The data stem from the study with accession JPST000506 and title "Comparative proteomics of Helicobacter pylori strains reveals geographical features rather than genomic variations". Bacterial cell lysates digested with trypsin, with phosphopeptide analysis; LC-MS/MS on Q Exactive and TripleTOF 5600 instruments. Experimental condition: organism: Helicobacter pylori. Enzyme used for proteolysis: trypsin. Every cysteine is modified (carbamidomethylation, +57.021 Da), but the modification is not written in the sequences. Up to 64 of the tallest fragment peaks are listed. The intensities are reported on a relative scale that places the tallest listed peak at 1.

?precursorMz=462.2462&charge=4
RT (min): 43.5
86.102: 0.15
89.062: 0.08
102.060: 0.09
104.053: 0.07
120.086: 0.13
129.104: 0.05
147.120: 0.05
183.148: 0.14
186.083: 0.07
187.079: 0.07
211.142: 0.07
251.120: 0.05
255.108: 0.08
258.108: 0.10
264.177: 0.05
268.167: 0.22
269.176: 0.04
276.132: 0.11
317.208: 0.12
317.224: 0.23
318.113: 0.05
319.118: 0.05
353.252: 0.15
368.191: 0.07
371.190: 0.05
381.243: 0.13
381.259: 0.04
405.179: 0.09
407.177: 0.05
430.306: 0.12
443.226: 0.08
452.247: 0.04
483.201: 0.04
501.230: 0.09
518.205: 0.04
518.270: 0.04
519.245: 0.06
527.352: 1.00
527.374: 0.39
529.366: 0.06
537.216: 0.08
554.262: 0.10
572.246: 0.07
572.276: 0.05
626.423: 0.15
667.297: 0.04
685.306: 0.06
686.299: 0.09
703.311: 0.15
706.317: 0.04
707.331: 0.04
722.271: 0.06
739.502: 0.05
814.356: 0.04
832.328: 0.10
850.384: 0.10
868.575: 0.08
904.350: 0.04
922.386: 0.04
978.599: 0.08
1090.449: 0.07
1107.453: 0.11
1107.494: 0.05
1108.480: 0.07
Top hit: NASIGEMFQELVPIGIK - secure, 99%
Modified residues: none
Molecular formula: C83H136N20O25S
Monoisotopic mass: 1844.9706 Da
Error: -8.1 ppm
Matched intensity: 47%
Bond coverage: 9 of 16
Protein match: Phosphoenolpyruvate synthase (ppsA, P56070)
Species: Helicobacter pylori
Precursor neutral mass: 1844.956 Da
Stretches of unproven order: N1-G5, Q9-E10, G15-K17
Peak annotations:
104.05	imm. M
129.10	y1-H2O
255.11	b3-H2O
264.18	y5++
268.17	int(PIG)
317.22	y3
318.11	int(GEM)
368.19	b4-H2O
405.18	int(FQE)
407.18	int(MFQ)
430.31	y4
443.23	b5
527.35	y5
554.26	b6-H2O
572.28	b6
626.42	y6
685.31	b7-H2O
703.31	b7
739.50	y7
850.38	b8
978.60	y9-H2O
1090.45	b10-NH3
1107.49	b10